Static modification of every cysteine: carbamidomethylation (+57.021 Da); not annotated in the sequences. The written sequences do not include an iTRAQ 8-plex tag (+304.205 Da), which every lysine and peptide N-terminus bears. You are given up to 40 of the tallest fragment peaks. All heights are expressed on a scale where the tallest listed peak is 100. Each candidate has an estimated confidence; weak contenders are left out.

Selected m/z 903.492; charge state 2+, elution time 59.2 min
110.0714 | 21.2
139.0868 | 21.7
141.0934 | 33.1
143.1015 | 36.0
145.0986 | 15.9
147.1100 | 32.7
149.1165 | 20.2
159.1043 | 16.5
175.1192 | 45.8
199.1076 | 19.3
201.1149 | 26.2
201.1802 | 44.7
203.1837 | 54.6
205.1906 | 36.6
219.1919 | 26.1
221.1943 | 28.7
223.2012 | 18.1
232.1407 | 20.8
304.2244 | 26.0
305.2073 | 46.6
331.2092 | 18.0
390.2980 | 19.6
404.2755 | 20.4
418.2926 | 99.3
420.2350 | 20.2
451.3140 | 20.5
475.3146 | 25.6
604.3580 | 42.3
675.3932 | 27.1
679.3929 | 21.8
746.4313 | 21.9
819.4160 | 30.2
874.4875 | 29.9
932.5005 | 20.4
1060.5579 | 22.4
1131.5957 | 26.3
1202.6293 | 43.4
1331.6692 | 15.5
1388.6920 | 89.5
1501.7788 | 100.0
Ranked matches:
1. LGEAAQLSCQIVGR [very strong, 99%]
Molecular formula: C69[13C]7H132N23[15N]O24S; Monoisotopic mass: 1804.9772 Da; Explained intensity: 46%; Bonds covered: 10 of 13; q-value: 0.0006
Peaks accounted for: 175.1192: y1 +R, 232.1407: y2 +G, 331.2092: y3 +V, 819.4160: y7, 932.5005: y8 +L, 1060.5579: y9 +Q, 1131.5957: y10 +A, 1202.6293: y11 +A, 1331.6692: y12 +E, 1388.6920: y13 +G, 418.2926: b1 +L, 475.3146: b2 +G, 604.3580: b3 +E, 675.3932: b4 +A, 746.4313: b5 +A, 874.4875: b6 +Q, 390.2980: a1

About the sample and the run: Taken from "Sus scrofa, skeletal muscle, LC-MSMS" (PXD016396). The sample under study is from Sus scrofa domesticus. Proteolysis was carried out with trypsin. MS2 spectra: HCD, acquired on Orbitrap Fusion.